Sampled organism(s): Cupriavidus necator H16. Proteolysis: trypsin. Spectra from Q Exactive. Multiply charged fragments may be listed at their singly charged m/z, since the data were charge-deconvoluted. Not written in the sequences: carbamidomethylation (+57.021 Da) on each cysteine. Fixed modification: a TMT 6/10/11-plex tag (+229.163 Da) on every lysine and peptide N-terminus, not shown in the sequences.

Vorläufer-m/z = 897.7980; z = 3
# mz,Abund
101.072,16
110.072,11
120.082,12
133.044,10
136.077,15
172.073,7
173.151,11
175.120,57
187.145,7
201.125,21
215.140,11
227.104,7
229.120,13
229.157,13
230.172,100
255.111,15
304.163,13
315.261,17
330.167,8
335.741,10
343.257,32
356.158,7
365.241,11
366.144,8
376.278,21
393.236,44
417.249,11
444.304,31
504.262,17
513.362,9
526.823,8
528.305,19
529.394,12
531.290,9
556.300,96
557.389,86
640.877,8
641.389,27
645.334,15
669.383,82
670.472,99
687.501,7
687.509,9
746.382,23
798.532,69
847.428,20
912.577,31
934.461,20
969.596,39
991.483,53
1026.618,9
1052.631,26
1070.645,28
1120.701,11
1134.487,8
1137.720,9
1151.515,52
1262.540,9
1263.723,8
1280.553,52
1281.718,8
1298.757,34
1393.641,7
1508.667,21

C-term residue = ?
R = arginine.

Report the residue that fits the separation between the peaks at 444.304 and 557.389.
Observed difference: 113.085. Matching residue: leucine or isoleucine (L/I). Residue mass: 113.084.

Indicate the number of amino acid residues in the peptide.
It has 22 residues.

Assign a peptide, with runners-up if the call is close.
ITLLQNGTIDIECGSTTNNLER
ID confidence: near certain

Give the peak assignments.
101.072	imm. Q
133.044	imm. C(cam)
172.073	NG internal
175.120	y1
187.145	TL-CO internal
201.125	ID-CO internal
215.140	TL internal
229.120	ID internal
230.172	cleaved tag
304.163	y2
315.261	a1
330.167	TID internal
343.257	b1
417.249	y3
444.304	b2
529.394	a3
531.290	y4
557.389	b3
645.334	y5
670.472	b4
746.382	y6
798.532	b5
847.428	y7
912.577	b6
934.461	y8
969.596	b7
991.483	y9
1052.631	b8-H2O
1070.645	b8
1134.487	y10-NH3
1151.515	y10
1262.540	y11-H2O
1280.553	y11
1281.718	b10-NH3
1298.757	b10
1393.641	y12
1508.667	y13

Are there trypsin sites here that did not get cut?
No, none.